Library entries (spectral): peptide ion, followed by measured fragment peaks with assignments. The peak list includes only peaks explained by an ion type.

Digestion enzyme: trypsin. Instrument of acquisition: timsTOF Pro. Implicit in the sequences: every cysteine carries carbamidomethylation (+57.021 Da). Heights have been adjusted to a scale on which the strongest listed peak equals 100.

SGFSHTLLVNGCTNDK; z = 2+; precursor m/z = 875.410
[
(516.215, 2.6) (b5)
(589.270, 1.0) (a6)
(599.255, 1.5) (b6-H2O)
(617.268, 3.4) (b6)
(694.285, 1.9) (y6)
(712.332, 1.7) (b7-H2O)
(808.326, 5.3) (y7)
(843.435, 4.6) (b8)
(907.387, 3.0) (y8)
(942.499, 3.8) (b9)
(1020.473, 3.5) (y9)
(1113.570, 1.2) (b11)
(1133.555, 3.6) (y10)
(1234.615, 2.0) (y11)
(1371.665, 4.8) (y12)
(1458.695, 7.0) (y13)
(1749.819, 100.0) (p)
]
Certainty: 0.99

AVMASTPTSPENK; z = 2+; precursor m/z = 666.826
[
(261.152, 2.2) (y2)
(302.151, 13.2) (b3)
(341.143, 6.5) (int. PEN)
(373.191, 3.3) (b4)
(377.686, 2.3) (y7-H2O^2)
(386.696, 4.7) (y7^2)
(470.223, 5.4) (y4-NH3)
(471.725, 2.4) (y9-H2O^2)
(472.218, 5.0) (y9-NH3^2)
(487.251, 27.8) (y4)
(543.255, 2.6) (b6-H2O)
(572.771, 6.4) (y11-H2O^2)
(574.283, 13.6) (y5)
(658.329, 2.8) (b7)
(675.330, 8.2) (y6)
(754.372, 3.7) (y7-H2O)
(772.383, 100.0) (y7)
(855.416, 4.4) (y8-H2O)
(856.397, 4.4) (y8-NH3)
(873.430, 38.4) (y8)
(942.457, 3.6) (y9-H2O)
(960.460, 52.8) (y9)
(1031.495, 29.4) (y10)
(1162.542, 10.9) (y11)
]
Certainty: 0.99

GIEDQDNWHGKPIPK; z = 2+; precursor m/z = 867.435
[
(582.395, 4.3) (y5)
(639.410, 8.0) (y6)
(660.345, 2.2) (y11^2)
(754.311, 3.1) (b7-H2O)
(773.871, 3.0) (y13-NH3^2)
(776.486, 5.2) (y7)
(782.374, 3.4) (y13^2)
(785.368, 2.5) (b14-H2O^2)
(1191.636, 2.5) (y10)
(1490.713, 3.1) (b13)
(1733.855, 100.0) (p)
]
Certainty: 0.99

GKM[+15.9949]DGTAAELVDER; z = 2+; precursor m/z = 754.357
[
(304.159, 50.5) (y2)
(419.193, 16.0) (y3)
(518.251, 21.2) (y4)
(606.253, 36.5) (b6)
(631.339, 40.5) (y5)
(760.379, 47.2) (y6)
(831.426, 71.8) (y7)
(877.362, 24.9) (b9)
(902.455, 100.0) (y8)
(1060.526, 33.1) (y10)
(1175.547, 31.6) (y11)
(1204.551, 39.0) (b12)
(1322.603, 15.7) (y12)
]
Certainty: 0.99